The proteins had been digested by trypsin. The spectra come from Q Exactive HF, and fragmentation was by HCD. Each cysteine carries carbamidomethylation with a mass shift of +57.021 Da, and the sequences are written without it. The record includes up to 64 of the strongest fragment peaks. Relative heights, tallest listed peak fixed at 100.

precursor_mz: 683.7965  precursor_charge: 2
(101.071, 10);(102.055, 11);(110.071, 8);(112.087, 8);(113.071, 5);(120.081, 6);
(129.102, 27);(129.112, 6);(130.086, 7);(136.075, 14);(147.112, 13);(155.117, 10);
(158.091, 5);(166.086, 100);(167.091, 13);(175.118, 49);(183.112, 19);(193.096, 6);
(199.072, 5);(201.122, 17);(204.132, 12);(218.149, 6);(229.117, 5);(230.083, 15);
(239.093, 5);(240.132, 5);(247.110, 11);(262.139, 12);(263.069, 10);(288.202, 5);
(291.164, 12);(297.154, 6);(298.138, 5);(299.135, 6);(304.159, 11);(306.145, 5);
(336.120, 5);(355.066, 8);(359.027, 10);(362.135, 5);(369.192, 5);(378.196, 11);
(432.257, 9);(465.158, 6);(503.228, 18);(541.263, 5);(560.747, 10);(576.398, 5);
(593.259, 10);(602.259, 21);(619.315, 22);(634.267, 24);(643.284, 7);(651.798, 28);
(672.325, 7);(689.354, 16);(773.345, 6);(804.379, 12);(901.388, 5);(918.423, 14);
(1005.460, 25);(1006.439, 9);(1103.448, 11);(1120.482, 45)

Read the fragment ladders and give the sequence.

Precursor neutral mass is 1365.578 Da (m/z 683.7965, charge state 2+).

y series | from C-terminus | start H2O + H+ (19.018):
y1 175.118: +156.100 = R
y2 304.159: +129.041 = E
y3 432.257: +128.098 = K
y5 689.354: +257.097 = possibly A + W, or C(+57.02) + P, or E + Q (order not shown)
y6 804.379: +115.025 = D
y7 918.423: +114.044 = N
y8 1005.460: +87.037 = S
y9 1120.482: +115.022 = D
Last y ion to whole peptide (MH+): 246.10 = possibly M(+15.99) + V (order not shown)

b series, N-terminal end first, starting from the mass of a proton (1.007):
b2 247.110: +246.103 = possibly M(+15.99) + V (order not shown)
b3 362.135: +115.025 = D

Putting the steps together: [246.103]DSND[257.097]KER. This is not a full sequence.

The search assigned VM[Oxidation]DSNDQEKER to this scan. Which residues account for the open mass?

Gap 246.103 -> VM[Oxidation] (246.104)
Gap 257.097 -> QE (257.101)
Its calculated mass is 1365.583 Da, and the precursor gives 1365.578.

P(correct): 0.99
Marked peaks:
175.118,y(1)
304.159,y(2)
432.257,y(3)
689.354,y(5)
804.379,y(6)
918.423,y(7)
1005.460,y(8)
503.228,y(8)++
1120.482,y(9)
560.747,y(9)++
634.267,y(10)++
247.110,b(2)
362.135,b(3)
158.091,y(1)-NH3
672.325,y(5)-NH3
901.388,y(7)-NH3
1103.448,y(9)-NH3
602.259,y(10)-CH4SO++
183.112,b(2)-CH4SO
298.138,b(3)-CH4SO
651.798,precursor-CH4SO++
101.071,imm Q
102.055,imm E
112.087,imm R-NH3
129.112,imm R